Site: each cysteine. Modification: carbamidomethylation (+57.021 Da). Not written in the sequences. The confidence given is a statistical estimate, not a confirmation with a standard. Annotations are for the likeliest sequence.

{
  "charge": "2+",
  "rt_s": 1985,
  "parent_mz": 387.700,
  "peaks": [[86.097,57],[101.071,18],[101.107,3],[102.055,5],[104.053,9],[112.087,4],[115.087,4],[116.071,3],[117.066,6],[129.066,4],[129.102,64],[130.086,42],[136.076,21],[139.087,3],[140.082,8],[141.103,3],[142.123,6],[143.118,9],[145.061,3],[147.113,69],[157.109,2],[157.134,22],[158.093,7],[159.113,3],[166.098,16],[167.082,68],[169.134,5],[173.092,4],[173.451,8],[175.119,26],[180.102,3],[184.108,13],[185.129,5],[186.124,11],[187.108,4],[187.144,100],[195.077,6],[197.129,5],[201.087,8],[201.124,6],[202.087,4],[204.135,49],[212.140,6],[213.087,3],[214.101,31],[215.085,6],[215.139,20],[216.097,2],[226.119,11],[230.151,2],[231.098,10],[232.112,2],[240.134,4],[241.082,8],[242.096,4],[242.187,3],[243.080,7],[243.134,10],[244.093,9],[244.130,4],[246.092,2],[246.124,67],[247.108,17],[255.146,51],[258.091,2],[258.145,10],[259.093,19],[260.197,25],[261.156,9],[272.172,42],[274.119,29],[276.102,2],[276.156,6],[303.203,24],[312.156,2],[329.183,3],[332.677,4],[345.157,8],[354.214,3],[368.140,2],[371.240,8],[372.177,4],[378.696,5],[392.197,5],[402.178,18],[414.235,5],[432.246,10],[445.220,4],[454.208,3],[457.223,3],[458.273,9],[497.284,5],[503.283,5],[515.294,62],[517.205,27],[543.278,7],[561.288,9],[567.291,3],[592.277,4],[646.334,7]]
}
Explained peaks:
y1 175.119
y2 272.172
y3 371.240
y4 458.273
y5 515.294
y6 646.334
y1-H2O 157.109
y1-NH3 158.093
y2-NH3 255.146
y3-NH3 354.214
y5-H2O 497.284
b2-H2O 242.096
b2-NH3 243.080
a1 101.071
a2 232.112
precursor-H2O++ 378.696
Imm-M 104.053
Imm-R-NH3 112.087
Best match: QMGSVPR (confident)
Formula: C31H55N11O10S
Calculated mass: 773.3854 Da
Intensity explained: 20%
Bonds covered: 6 of 6
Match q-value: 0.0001
Protein: Beta-eliminating lyase (tnaA, D5RF17)
Organism: Fusobacterium nucleatum
Measured neutral mass: 773.385 Da
Order not fixed by the main ion series: none

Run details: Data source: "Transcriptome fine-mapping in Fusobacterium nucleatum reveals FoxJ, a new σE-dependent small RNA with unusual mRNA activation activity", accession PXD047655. The sample was obtained from Fusobacterium nucleatum subsp. nucleatum ATCC 23726. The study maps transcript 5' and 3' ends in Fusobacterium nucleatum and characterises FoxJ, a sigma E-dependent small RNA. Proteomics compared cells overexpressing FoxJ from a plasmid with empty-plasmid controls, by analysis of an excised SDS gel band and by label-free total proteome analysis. The sample: strain: ATCC 23726; material: cells; genome: NZ_CP028109.1. The enzyme used for digestion was trypsin. Measured on Orbitrap Fusion (HCD).